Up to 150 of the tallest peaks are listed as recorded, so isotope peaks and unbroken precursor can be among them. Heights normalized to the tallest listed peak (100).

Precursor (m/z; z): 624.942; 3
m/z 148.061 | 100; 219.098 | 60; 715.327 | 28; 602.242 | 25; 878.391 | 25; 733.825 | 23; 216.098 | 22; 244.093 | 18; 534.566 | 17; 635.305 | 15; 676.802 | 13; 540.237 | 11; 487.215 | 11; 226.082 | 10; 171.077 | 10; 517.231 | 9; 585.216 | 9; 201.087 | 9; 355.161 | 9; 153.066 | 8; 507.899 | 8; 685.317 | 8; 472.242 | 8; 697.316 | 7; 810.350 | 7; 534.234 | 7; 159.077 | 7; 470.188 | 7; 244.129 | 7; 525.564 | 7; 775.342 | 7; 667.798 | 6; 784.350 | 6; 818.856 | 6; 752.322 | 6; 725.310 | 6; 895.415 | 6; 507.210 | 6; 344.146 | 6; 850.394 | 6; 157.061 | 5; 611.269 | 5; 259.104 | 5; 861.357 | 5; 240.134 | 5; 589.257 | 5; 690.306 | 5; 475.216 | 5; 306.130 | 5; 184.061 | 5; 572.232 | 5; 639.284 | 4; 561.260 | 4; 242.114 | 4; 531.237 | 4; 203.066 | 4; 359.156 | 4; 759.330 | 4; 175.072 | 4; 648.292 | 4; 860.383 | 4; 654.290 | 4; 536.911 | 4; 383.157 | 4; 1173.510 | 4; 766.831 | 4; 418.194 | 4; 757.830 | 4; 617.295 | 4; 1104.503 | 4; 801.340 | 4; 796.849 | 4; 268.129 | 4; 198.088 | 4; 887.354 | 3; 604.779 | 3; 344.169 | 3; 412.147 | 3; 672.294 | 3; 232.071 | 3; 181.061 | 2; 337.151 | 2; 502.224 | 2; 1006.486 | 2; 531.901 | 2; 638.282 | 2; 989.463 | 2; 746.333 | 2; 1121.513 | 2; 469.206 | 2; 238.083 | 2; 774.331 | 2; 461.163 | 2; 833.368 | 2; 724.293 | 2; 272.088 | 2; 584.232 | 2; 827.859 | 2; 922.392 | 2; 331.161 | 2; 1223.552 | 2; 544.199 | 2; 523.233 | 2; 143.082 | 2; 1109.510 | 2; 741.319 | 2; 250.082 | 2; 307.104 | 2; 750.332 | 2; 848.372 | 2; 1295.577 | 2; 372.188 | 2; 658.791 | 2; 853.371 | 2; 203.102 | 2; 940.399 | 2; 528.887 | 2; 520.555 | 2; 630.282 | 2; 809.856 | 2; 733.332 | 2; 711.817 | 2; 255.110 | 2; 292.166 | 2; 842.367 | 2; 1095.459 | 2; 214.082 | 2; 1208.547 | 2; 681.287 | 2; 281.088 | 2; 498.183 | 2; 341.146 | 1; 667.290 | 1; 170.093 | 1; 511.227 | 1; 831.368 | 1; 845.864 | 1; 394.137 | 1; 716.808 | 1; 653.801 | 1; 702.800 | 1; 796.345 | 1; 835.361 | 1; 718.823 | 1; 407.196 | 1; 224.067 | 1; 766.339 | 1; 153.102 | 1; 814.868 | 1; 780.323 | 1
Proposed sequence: NEKDDLYKDSSGNTSAE 0.99
Molecular formula: C75H117N21O35
Calculated mass: 1871.8021 Da
Cleavages seen: 15 of 16
Observed mass: 1871.804 Da
Order not fixed by the main ion series: N1-E2
Peak assignments:
y1 148.06
internal SS-H2O 157.06
internal SA 159.08
internal SS 175.07
y2-H2O 201.09
internal DS 203.07
a2 216.10
y2 219.10
b2-H2O 226.08
b2 244.09
internal KD 244.13
internal SGN 259.10
internal YK 292.17
y3 306.13
internal KDS 331.16
internal DDL 344.15
b3-NH3 355.16
internal KDD 359.16
b3 372.19
internal YKD 407.20
internal KDSS 418.19
b4-H2O 469.21
b4-NH3 470.19
internal KDDL 472.24
b4 487.22
internal DDLY 507.21
b9^2+ 561.26
b5-H2O 584.23
b5-NH3 585.22
b5 602.24
b10^2+ 604.78
b11-H2O^2+ 639.28
b11^2+ 648.29
b12-H2O^2+ 667.80
b12^2+ 676.80
b6-H2O 697.32
b6 715.33
b13-NH3^2+ 725.31
b13^2+ 733.83
b14-H2O^2+ 775.34
b14^2+ 784.35
b15-H2O^2+ 818.86
b15^2+ 827.86
a7 850.39
b7-H2O 860.38
b7-NH3 861.36
b7 878.39
b8-NH3 989.46
b8 1006.49
b9 1121.51
b10 1208.55
b11 1295.58

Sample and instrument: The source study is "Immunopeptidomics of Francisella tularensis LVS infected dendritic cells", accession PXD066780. Prep note: protease digestion skipped. Mass spectrometer used: Q Exactive.